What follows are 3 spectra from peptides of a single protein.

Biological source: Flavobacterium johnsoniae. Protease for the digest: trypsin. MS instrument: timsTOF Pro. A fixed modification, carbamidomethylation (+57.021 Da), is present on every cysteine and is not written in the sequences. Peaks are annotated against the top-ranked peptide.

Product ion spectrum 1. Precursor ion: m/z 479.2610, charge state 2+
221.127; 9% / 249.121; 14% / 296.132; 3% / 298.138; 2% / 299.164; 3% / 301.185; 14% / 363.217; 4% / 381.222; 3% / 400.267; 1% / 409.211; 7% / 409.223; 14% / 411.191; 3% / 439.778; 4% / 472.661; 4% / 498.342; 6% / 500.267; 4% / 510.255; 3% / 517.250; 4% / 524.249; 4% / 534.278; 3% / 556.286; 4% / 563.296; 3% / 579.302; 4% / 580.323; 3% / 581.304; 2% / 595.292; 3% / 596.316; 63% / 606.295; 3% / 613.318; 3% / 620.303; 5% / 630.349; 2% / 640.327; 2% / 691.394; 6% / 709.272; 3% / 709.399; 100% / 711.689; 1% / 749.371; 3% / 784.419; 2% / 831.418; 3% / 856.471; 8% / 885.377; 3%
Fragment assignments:
a2: 221.127
b2: 249.121
y3: 301.185
int. IGTH: 409.223
y6: 596.316
y7-H2O: 691.394
y7: 709.399
y8: 856.471
Sequences that fit: {"TFIGTHPGK": "98%"}

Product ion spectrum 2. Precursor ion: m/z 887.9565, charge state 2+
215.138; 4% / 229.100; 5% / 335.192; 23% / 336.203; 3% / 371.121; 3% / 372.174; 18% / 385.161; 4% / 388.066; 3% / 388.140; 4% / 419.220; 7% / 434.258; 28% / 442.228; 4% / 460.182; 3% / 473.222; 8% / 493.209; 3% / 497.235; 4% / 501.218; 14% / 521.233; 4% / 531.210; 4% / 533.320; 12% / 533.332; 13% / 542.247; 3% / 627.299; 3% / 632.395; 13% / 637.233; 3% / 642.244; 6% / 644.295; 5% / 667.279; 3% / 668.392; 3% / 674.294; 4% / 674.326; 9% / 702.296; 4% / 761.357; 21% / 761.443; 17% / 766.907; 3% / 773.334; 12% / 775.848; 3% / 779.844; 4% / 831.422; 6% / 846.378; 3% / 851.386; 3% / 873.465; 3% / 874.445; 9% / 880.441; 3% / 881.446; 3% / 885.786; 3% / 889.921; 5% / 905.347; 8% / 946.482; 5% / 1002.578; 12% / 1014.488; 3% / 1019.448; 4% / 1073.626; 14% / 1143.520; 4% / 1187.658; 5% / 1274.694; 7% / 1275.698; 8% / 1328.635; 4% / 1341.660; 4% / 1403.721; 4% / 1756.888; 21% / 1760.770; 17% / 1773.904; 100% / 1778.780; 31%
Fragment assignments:
a2: 215.138
y3: 335.192
b3: 372.174
y4: 434.258
int. ALQE: 442.228
a4: 473.222
b4: 501.218
y5: 533.332
y6: 632.395
b6: 702.296
y7: 761.443
y14++: 766.907
b7: 773.334
y15++: 831.422
y9: 1002.578
b9: 1014.488
y10: 1073.626
b10: 1143.520
y11: 1187.658
y12: 1274.694
y12 iso1: 1275.698
b12: 1341.660
y13: 1403.721
Sequences that fit: {"IEEESNALQEVVVSTK": "99%"}

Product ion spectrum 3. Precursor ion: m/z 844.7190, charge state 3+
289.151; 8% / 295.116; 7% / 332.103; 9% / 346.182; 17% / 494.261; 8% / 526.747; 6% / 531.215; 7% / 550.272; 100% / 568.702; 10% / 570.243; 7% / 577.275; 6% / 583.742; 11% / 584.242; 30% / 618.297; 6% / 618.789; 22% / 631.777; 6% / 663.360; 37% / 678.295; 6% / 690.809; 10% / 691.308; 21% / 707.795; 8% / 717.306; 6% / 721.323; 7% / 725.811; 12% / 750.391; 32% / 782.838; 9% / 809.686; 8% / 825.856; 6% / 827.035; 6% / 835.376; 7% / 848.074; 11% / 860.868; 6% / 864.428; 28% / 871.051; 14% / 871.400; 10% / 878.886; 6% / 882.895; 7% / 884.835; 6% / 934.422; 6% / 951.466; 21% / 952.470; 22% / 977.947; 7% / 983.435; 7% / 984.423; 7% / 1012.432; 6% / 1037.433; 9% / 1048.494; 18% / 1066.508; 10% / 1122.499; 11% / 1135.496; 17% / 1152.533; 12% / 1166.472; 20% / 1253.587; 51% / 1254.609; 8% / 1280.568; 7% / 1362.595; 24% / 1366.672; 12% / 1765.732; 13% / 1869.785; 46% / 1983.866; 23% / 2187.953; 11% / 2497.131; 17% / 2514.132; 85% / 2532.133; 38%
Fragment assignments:
y3: 346.182
y5: 550.272
b10++: 583.742
y12-H2O++: 618.297
y12-NH3++: 618.789
b11-NH3++: 631.777
y6: 663.360
b12++: 690.809
b13-NH3++: 725.811
y7: 750.391
b14-NH3++: 782.838
b15-H2O++: 825.856
b7: 835.376
y8: 864.428
y9: 951.466
y9 iso1: 952.470
b18-NH3++: 983.435
y19-H2O++: 984.423
b9: 1037.433
y10-NH3: 1048.494
b21++: 1122.499
y21++: 1135.496
y11: 1152.533
b10: 1166.472
y12: 1253.587
b12-H2O: 1362.595
y13: 1366.672
b16-NH3: 1765.732
b17: 1869.785
prec: 2532.133
Sequences that fit: {"YVFHNSSSDELTSNSNSLGFGNR": "99%"}

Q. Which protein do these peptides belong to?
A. TonB-dependent transporter Oar-like beta-barrel domain-containing protein (Fjoh_3841, A5FD66).

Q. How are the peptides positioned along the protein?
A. IEEESNALQEVVVSTK (105-120), TFIGTHPGK (258-266), YVFHNSSSDELTSNSNSLGFGNR (379-401).

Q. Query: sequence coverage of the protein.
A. Coverage = 48/1105 residues = 4%.